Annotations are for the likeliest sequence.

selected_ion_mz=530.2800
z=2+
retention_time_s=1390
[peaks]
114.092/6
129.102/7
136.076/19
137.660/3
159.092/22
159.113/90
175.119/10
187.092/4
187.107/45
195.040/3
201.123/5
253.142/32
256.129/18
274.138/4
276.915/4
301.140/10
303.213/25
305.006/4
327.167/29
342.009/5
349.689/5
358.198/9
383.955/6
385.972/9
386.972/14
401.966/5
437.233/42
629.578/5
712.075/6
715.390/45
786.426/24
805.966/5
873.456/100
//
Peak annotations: 175.119 y1 | 303.213 y2 | 715.390 y5 | 358.198 y5^2+ | 786.426 y6 | 873.456 y7 | 437.233 y7^2+ | 187.107 b2 | 274.138 b3 | 349.689 y5-NH3^2+ | 256.129 b3-H2O | 327.167 b4-H2O | 159.113 a2 | 159.092 immonium W
Sequence: SVSAWPEKR
Estimated confidence: 0.90
Modified residues: none; Calculated monoisotopic mass: 1058.5509 Da; Intensity explained: 75%; Backbone bonds with an ion: 5 of 8; Protein's organism: Homo sapiens; Precursor neutral mass: 1058.545 Da; Residues whose order the peaks leave open: S1-V2, W5-E7

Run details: In terms of species, the sample is from Homo sapiens. Fragmented by HCD.